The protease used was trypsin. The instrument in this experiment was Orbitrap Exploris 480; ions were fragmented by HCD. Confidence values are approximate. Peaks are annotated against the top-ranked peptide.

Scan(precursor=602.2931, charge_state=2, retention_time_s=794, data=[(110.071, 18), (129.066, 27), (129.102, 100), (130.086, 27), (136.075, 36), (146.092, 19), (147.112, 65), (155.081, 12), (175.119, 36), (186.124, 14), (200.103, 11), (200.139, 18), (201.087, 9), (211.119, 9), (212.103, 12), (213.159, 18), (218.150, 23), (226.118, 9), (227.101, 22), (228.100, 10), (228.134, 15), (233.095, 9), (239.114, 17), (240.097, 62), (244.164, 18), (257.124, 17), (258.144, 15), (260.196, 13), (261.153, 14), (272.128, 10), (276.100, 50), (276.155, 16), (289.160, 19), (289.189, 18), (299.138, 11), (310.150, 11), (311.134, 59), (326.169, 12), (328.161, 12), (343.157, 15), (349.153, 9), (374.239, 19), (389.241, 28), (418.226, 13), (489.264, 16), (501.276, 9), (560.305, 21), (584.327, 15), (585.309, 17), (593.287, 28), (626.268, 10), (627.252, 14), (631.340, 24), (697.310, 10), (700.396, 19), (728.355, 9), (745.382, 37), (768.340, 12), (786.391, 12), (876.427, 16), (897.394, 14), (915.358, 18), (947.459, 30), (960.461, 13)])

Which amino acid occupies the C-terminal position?
K, lysine.

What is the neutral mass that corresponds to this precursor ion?
Take the m/z, subtract 1.00728, multiply what remains by 2, and you get 1202.572 Da.

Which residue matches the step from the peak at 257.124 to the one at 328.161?
For a gap of 71.037, the match is alanine (A), with residue mass 71.037.

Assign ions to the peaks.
{"147.112": "y1", "218.150": "y2", "289.189": "y3", "418.226": "y4", "489.264": "y5", "560.305": "y6", "631.340": "y7", "745.382": "y8", "876.427": "y9", "947.459": "y10", "257.124": "b2", "328.161": "b3", "129.102": "y1-18", "130.086": "y1-17", "200.139": "y2-18", "728.355": "y8-17", "239.114": "b2-18", "240.097": "b2-17", "310.150": "b3-18", "311.134": "b3-17", "626.268": "b6-18", "627.252": "b6-17", "697.310": "b7-18", "768.340": "b8-18", "897.394": "b9-18", "593.287": "prec-18^2", "200.103": "internal QA", "201.087": "internal AE", "343.157": "internal AAAE"}

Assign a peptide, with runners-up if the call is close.
QQAMNAAAEAAK (confident)

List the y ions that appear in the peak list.
y1, y2, y3, y4, y5, y6, y7, y8, y9 and y10.